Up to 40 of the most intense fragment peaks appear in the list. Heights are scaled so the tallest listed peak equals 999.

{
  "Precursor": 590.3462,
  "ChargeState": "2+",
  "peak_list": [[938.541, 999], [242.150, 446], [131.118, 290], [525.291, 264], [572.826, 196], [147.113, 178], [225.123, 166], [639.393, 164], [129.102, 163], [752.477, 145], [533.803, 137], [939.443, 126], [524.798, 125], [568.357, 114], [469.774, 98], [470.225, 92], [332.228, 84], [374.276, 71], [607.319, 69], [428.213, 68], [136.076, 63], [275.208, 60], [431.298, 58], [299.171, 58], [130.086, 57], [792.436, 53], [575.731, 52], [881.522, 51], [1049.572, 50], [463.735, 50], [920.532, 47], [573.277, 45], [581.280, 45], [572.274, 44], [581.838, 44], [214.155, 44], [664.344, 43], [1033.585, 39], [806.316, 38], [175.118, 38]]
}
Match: LQGEIAHVK[Carbamidomethyl]K, probability 0.40 or LQGEIAH[Carbamidomethyl]VKK, probability 0.30
Identified fragments (best match): 129.102: y1-H2O, 130.086: y1-NH3, 147.113: y1, 214.155: a2, 225.123: b2-NH3, 242.150: b2, 299.171: b3, 332.228: y2, 428.213: b4, 431.298: y3, 469.774: y8²⁺, 524.798: y9-H2O²⁺, 525.291: y9-NH3²⁺, 533.803: y9²⁺, 568.357: y4, 581.838: precursor-NH3²⁺, 639.393: y5, 752.477: y6, 881.522: y7, 920.532: y8-H2O, 938.541: y8, 1033.585: b9, 1049.572: y9-NH3

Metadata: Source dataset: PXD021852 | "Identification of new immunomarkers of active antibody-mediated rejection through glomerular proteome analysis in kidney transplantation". The sample was obtained from Homo sapiens. The sample: material: laser-microdissected glomeruli from FFPE kidney allograft biopsy. Enzyme used for proteolysis: trypsin. These spectra were measured on Orbitrap Fusion Lumos.